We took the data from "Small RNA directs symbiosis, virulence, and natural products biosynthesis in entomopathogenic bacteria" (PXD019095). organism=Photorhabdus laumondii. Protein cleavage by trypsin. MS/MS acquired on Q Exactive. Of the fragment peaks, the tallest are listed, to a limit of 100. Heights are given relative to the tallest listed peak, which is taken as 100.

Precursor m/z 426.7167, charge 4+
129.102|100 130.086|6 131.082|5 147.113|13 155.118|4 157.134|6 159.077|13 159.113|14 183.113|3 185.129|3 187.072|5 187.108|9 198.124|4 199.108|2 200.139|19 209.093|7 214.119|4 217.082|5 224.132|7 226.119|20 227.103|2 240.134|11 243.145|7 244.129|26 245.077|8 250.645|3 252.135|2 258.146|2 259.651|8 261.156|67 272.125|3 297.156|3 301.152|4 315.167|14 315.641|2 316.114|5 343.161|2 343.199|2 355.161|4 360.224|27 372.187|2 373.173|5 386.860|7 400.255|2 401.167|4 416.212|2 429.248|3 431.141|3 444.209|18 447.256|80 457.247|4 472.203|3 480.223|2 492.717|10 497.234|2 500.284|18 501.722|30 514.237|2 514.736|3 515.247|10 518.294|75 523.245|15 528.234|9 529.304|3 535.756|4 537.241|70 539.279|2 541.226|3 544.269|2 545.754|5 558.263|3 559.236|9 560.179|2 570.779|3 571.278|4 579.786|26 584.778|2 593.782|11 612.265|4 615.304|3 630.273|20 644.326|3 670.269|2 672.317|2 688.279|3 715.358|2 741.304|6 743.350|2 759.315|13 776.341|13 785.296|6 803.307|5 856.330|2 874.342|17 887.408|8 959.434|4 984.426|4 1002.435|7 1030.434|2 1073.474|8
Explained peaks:
129.102 y(1)-H2O
447.256 y(4)
518.294 y(5)
537.241 b(10)²⁺
261.156 y(2)
501.722 b(9)²⁺
360.224 y(3)
244.129 y(2)-NH3
630.273 b(6)
200.139 b(2)
444.209 b(4)
500.284 y(5)-H2O
159.113 internal SV-CO
315.167 b(3)
759.315 b(7)
159.077 internal AS
147.113 y(1)
593.782 b(11)²⁺
240.134 internal EK-H2O
492.717 b(9)-H2O²⁺
515.247 b(5)
528.234 b(10)-H2O²⁺
187.108 internal SV
259.651 y(5)²⁺
887.408 b(8)
245.077 internal DE
1073.474 b(10)
1002.435 b(9)
243.145 y(2)-H2O
224.132 y(4)²⁺
157.134 internal AI-CO
130.086 y(1)-NH3
741.304 b(7)-H2O
316.114 internal DEA
187.072 internal AD
217.082 internal DE-CO
131.082 y(2)²⁺
373.173 internal KDE
301.152 internal SVN
355.161 internal KDE-H2O
612.265 b(6)-H2O
214.119 internal VN
984.426 b(9)-H2O
297.156 b(3)-H2O
429.248 y(4)-H2O
183.113 b(2)-NH3
431.141 internal DEAD
185.129 internal AI
250.645 y(5)-H2O²⁺
372.187 internal ASVN
416.212 a(4)
258.146 internal EK
584.778 b(11)-H2O²⁺
343.199 y(3)-NH3
315.641 b(6)²⁺
497.234 b(5)-H2O
Match: AKDEADEKDAIASVNK
Confidence: 99%
Mods: none; Calculated monoisotopic mass: 1702.8374 Da; Mass error: +0.2 ppm; Share of listed intensity explained: 79%; Cleavages seen: 14 of 15; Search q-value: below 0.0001; Protein: 30S ribosomal protein S1 (rpsA, A0A6L9JGS6); Location: 521-536; Protein's organism: Photorhabdus laumondii; Order not shown by the fragments: A1-K2